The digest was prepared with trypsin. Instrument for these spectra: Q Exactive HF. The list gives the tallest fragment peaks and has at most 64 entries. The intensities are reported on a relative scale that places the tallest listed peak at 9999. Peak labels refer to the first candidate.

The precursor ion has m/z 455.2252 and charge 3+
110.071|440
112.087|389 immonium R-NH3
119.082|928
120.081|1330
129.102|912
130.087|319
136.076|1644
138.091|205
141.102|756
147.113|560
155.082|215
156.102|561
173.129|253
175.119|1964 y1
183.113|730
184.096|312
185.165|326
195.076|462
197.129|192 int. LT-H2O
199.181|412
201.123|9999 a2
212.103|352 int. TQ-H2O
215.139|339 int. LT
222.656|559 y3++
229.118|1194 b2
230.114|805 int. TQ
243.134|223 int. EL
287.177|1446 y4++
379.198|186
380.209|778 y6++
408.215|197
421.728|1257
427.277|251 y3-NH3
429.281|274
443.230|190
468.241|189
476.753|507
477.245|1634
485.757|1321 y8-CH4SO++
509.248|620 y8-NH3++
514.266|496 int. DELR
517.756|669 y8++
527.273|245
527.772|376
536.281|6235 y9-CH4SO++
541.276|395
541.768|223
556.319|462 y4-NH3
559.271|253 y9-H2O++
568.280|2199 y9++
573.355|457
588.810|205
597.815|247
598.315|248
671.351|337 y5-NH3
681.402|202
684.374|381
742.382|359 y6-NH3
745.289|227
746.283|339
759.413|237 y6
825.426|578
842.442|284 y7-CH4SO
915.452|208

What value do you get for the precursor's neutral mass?
Neutral mass = 3 × (m/z − 1.00728) = 1362.654 Da.

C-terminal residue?
Arginine, R.

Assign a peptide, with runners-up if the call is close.
DLTQM(+15.99)ADELRR
Chance of being right: 0.99

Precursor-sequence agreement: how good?
The computed m/z is 455.2260; the error is therefore -1.8 ppm.